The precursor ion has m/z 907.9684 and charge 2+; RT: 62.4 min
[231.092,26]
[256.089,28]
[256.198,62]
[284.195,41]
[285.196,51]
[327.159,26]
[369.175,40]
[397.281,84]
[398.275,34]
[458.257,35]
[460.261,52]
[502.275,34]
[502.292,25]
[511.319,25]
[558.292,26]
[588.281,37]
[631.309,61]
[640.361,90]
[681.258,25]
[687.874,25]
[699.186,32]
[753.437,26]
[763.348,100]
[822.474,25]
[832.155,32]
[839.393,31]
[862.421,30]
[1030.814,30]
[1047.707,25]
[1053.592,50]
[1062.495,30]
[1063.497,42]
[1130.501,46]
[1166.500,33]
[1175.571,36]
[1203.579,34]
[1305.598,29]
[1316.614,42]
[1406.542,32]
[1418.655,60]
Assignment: [+57.0215]-LIINELSNVMEANAAR
Conf.: 75%
Runners-up: something unlisted (25%)
Neutral mass: 1813.922 Da
What each peak is: 256.198 a2; 284.195 b2; 397.281 b3; 502.275 y5; 511.319 b4; 588.281 y11^2; 631.309 y6; 640.361 b5; 753.437 b6; 822.474 b7-H2O; 1053.592 b9; 1062.495 y10; 1175.571 y11; 1418.655 y13

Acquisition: Origin (species): Homo sapiens. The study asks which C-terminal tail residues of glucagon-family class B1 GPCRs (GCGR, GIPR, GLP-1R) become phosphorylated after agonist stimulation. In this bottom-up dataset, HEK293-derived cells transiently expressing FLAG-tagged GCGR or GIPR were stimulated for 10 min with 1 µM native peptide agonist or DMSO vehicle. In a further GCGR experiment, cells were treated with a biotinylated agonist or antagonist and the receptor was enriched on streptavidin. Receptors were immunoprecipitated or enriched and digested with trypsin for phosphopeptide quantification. The sample: strain: FreeStyle 293-F; material: cells; treatment: GIP (1-42); dose: 1 µM; time: 10 min. Proteins were cut into peptides with trypsin.